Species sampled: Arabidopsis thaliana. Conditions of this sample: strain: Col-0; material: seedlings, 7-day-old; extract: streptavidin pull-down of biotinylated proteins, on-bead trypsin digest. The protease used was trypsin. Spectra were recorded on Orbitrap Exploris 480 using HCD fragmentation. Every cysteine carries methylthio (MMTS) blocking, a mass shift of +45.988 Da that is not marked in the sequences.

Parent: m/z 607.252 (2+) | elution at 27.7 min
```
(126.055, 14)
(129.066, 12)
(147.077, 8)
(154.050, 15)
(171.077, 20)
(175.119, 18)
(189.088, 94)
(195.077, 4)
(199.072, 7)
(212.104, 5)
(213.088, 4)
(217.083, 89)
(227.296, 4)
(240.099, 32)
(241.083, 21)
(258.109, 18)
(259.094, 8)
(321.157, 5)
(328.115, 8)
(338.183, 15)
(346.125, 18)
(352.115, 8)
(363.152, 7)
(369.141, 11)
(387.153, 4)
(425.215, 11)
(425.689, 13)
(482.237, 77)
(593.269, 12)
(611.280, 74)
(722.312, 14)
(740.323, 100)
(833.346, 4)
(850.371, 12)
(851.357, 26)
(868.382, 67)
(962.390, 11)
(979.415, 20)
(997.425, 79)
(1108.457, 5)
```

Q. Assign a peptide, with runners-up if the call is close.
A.
1. SEEQEEGSYR [0.99]

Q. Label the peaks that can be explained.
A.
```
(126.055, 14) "n/a"
(129.066, 12) "n/a"
(147.077, 8) "n/a"
(154.050, 15) "n/a"
(171.077, 20) "n/a"
(175.119, 18) "y1"
(189.088, 94) "a2"
(195.077, 4) "n/a"
(199.072, 7) "b2-H2O"
(212.104, 5) "n/a"
(213.088, 4) "n/a"
(217.083, 89) "b2"
(227.296, 4) "n/a"
(240.099, 32) "internal-EQ-H2O"
(241.083, 21) "internal-EE-H2O"
(258.109, 18) "internal-EQ"
(259.094, 8) "internal-EE"
(321.157, 5) "y2-NH3"
(328.115, 8) "b3-H2O"
(338.183, 15) "y2"
(346.125, 18) "b3"
(352.115, 8) "n/a"
(363.152, 7) "n/a"
(369.141, 11) "internal-EEQ-H2O"
(387.153, 4) "internal-EEQ"
(425.215, 11) "y3"
(425.689, 13) "y7-H2O^2"
(482.237, 77) "y4"
(593.269, 12) "y5-H2O"
(611.280, 74) "y5"
(722.312, 14) "y6-H2O"
(740.323, 100) "y6"
(833.346, 4) "n/a"
(850.371, 12) "y7-H2O"
(851.357, 26) "y7-NH3"
(868.382, 67) "y7"
(962.390, 11) "n/a"
(979.415, 20) "y8-H2O"
(997.425, 79) "y8"
(1108.457, 5) "y9-H2O"
```